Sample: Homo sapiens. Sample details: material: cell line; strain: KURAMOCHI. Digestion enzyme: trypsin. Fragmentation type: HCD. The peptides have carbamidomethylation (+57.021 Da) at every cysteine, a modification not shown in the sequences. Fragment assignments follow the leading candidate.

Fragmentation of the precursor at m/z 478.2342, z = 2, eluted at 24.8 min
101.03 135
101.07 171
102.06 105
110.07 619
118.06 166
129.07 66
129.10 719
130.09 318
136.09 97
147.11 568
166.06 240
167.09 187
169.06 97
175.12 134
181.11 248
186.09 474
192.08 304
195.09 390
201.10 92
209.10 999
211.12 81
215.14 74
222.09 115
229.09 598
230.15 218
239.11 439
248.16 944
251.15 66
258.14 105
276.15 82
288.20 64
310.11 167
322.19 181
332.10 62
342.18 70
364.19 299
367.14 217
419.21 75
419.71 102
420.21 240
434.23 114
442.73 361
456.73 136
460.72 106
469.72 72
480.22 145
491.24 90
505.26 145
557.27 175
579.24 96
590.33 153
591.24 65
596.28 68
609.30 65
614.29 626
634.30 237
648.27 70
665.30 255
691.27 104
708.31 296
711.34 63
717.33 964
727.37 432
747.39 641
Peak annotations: 147.11: y1+ +K, 248.16: y2+ +T, 420.21: y4+ +GD, 557.27: y5+ +H, 614.29: y6+ +G, 727.37: y7+ +L, 364.19: y7++, 101.03: b1+ +(carb)-G, 229.09: b2+ +Q, 342.18: b3+ +L, 708.31: b7+, 129.10: y1-H2O+, 130.09: y1-NH3+, 230.15: y2-H2O+, 596.28: y6-H2O+, 419.21: y8-H2O++, 419.71: y8-NH3++, 691.27: b7-NH3+, 201.10: a2+, 469.72: precursor-NH3++, 310.11: internal HGD, 367.14: internal GHGD, 101.07: imm(Q), 110.07: imm(H)
Call: (carb)-GQLGHGDTK (99%)
Molecular formula: C38H62N14O15; Error: +2.0 ppm; Cleavages seen: 7 of 8; Measured neutral mass: 954.454 Da; Stretches of unproven order: G6-D7